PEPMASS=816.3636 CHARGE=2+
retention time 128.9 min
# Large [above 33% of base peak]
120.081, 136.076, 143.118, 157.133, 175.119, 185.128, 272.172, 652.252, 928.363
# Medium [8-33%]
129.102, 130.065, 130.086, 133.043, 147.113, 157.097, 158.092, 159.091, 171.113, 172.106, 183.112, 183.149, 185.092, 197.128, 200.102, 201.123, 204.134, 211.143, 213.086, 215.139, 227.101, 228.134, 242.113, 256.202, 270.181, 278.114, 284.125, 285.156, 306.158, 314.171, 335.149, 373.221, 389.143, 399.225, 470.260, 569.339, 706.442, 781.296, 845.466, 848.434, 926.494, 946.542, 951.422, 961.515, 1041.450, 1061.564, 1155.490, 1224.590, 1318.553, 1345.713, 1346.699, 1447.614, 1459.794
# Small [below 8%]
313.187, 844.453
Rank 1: ALEYNIFEGMEC[Carbamidomethyl]R
Estimated probability: 0.99
Calculated monoisotopic mass: 1630.7120 Da
Error: +0.4 ppm
Bond coverage: 9 of 12
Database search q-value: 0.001
From protein: Dihydropyrimidinase-related protein 2 (Dpysl2, O08553)
Residues: 428-440
Taxon: Mus musculus
Observed mass: 1630.713 Da
Specificity: one end was not made by the enzyme
Peak identities:
  175.119 y1
  335.149 y2
  652.252 y5
  781.296 y6
  928.363 y7
  1041.450 y8
  1155.490 y9
  1318.553 y10
  185.128 b2
  314.171 b3
  158.092 y1-17
  157.133 a2
  120.081 F immonium
  133.043 C(cam) immonium
  136.076 Y immonium

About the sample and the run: The biological material was derived from Mus musculus. Recorded for this sample: genotype: wild type. Cleaved with trypsin. MS/MS on Q Exactive Plus, fragmentation by HCD.